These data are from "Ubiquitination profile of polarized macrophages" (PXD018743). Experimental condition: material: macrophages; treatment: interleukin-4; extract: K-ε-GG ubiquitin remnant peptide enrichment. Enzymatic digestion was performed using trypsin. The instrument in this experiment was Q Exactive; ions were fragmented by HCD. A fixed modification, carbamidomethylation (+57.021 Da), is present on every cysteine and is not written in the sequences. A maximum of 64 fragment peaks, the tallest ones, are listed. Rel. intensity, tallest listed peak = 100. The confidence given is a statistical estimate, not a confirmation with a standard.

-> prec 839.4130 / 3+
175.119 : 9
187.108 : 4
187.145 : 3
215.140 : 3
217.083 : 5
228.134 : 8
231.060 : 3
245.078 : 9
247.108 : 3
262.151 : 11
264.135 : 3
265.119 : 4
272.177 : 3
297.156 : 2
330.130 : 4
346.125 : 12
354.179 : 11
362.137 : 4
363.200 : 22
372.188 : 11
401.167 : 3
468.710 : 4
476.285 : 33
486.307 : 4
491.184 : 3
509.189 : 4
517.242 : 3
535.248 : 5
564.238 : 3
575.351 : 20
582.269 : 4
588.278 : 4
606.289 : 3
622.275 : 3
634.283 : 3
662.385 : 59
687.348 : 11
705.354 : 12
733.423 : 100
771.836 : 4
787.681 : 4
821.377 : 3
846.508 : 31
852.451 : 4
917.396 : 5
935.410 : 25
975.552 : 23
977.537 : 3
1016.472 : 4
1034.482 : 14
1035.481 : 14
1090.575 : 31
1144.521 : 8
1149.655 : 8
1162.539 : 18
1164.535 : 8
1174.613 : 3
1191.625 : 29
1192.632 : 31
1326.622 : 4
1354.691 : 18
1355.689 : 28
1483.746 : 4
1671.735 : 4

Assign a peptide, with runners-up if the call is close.
  EK[GG]YAVDDVQYTDEIASVLTSR (confident, 99%)

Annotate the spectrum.
733.423,y7
662.385,y6
476.285,y4
846.508,y8
1192.632,y11 M+1
1090.575,y10
1191.625,y11
1355.689,y12 M+1
935.410,b7
975.552,y9
363.200,y3
575.351,y5
1162.539,b9
1354.691,y12
1034.482,b8
1035.481,b8 M+1
346.125,internal TDE
705.354,b5
372.188,b2
262.151,y2
687.348,b5-H2O
354.179,b2-H2O
175.119,y1
245.078,internal DE
1144.521,b9-H2O
228.134,internal VQ
217.083,internal TD
535.248,b3
917.396,b7-H2O
1016.472,b8-H2O
588.278,b4-H2O
330.130,internal VDD
265.119,internal YT
187.108,internal SV
509.189,internal YTDE
606.289,b4
247.108,internal YT-H2O
231.060,internal DD
187.145,internal LT-CO
215.140,internal LT
401.167,internal AVDD
517.242,b3-H2O

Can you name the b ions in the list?
b2, b3, b4, b5, b7, b8 and b9.